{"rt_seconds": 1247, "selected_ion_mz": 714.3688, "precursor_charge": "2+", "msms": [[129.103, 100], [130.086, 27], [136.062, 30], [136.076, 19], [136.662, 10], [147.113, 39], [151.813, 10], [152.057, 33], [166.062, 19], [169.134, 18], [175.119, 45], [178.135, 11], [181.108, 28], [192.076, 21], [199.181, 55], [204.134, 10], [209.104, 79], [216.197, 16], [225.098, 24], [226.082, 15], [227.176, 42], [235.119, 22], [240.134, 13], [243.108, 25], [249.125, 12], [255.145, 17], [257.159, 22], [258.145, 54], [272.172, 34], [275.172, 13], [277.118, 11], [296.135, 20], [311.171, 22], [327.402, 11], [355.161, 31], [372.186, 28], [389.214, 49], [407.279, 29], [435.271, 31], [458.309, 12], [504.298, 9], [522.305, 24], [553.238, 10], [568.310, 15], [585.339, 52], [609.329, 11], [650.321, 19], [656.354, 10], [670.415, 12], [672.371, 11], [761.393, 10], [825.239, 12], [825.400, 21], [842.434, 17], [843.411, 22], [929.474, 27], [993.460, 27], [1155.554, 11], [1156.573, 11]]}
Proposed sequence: LLAHSSM[Oxidation]SPVNQK
Conf.: confident, 99%
Elemental formula: C60H102N18O20S; Matched intensity: 53%; Bonds covered: 9 of 12; From protein: Periplasmic oligopeptide-binding protein OppA (oppA, B4EXB0); Protein positions: 185-197; Taxon: Proteus mirabilis
Peak labels: y1 +K = 147.113; y2 +Q = 275.172; y3 +N = 389.214; y5 +PV = 585.339; y6 +S = 672.371; y9 +SSM[Oxidation] = 993.460; b2 +LL = 227.176; b4 +AH = 435.271; b5 +S = 522.305; b6 +S = 609.329; b8 +M[Oxidation]S = 843.411; y1-H2O = 129.103; y1-NH3 = 130.086; y2-H2O = 257.159; y2-NH3 = 258.145; y3-NH3 = 372.186; y5-NH3 = 568.310; y8-CH4SO = 842.434; y9-CH4SO = 929.474; b5-H2O = 504.298; b8-H2O = 825.400; a2 = 199.181; a4 = 407.279; internal AHS = 296.135; internal PVN = 311.171

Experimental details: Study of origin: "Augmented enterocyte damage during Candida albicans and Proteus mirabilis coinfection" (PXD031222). Organisms in this study: Candida albicans and Proteus mirabilis HI4320. Sample conditions: strain: HI4320; medium: KBM cell culture medium; treatment: none (unconditioned medium); time: 5 h. Protein digestion was performed with trypsin. Spectrometer: Q Exactive HF.